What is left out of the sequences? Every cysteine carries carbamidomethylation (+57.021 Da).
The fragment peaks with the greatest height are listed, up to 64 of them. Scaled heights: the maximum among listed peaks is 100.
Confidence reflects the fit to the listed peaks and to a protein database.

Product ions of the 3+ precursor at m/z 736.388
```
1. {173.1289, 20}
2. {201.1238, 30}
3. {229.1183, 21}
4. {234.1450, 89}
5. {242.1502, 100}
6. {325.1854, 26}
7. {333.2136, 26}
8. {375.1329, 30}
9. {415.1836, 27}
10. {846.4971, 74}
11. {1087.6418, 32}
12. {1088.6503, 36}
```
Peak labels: y2 +SK (234.1450); y3 +V (333.2136); y8 (846.4971); y10 +LQ (1087.6418); b2 +IQ (242.1502); int(SL-CO) (173.1289); int(SL) (201.1238); int(QMD) (375.1329); y10 13C (1088.6503)
Suggested sequence: IQMDQFTQQLQSLEALVSK
Match confidence: highly likely
Calculated monoisotopic mass: 2206.1304 Da
Cleavages seen: 5 of 18
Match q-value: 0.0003
Protein match: Laminin subunit gamma-2 (Lamc2, Q61092)
Protein's organism: Mus musculus
Neutral mass: 2206.142 Da
Order not shown by the fragments: I1-Q2, M3-Q9, L10-Q11, S12-L16, S18-K19

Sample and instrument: The sample under study is from Mus musculus. Digestion protease: trypsin. Instrument = Q Exactive.